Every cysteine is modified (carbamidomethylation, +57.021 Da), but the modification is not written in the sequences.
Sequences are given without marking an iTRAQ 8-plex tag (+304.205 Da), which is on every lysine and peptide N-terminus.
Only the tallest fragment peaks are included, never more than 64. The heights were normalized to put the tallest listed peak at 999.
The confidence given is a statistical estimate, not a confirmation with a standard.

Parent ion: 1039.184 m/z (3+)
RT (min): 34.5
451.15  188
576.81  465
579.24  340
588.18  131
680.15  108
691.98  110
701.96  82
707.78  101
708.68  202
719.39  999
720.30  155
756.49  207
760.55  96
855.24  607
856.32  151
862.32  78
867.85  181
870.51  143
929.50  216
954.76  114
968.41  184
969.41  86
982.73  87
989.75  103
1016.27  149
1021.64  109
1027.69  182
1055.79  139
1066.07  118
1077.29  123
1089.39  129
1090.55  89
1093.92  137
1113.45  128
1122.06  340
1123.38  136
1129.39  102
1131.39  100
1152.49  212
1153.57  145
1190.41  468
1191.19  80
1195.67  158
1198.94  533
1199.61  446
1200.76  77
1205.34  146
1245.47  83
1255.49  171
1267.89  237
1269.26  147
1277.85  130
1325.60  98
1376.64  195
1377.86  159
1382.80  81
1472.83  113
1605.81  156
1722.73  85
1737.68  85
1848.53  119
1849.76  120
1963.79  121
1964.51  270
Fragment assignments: 451.15 y1; 576.81 y7++; 579.24 y2; 588.18 b3-H2O; 719.39 b4; 720.30 b4 iso1; 855.24 y4; 856.32 y4 iso1; 862.32 y12-NH3++; 867.85 b13++; 870.51 y12++; 929.50 b6; 968.41 y5; 969.41 y5 iso1; 982.73 b15++; 1089.39 b7; 1090.55 b7 iso1; 1093.92 y16++; 1122.06 b18-H2O++; 1131.39 b18++; 1152.49 y7; 1153.57 y7 iso1; 1190.41 b8; 1195.67 b19-H2O++; 1198.94 y18++; 1255.49 y19++; 1269.26 b20++; 1376.64 b10; 1605.81 b12; 1722.73 y12-NH3; 1963.79 b15
Rank 1: EDGLPLCTSVDNENDPSLFEQK
Match confidence: 0.99
Modifications: only the fixed ones
Chemical formula: C119[13C]14H211N33[15N]2O48S
Share of listed intensity explained: 61%
Bond coverage: 13 of 21
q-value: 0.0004

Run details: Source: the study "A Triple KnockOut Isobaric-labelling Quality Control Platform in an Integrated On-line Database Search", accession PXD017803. Sample organism: Saccharomyces cerevisiae. Enzymatic digestion was performed using trypsin. The fragmentation method was CID. Expect fragment mass errors of up to 0.5 m/z.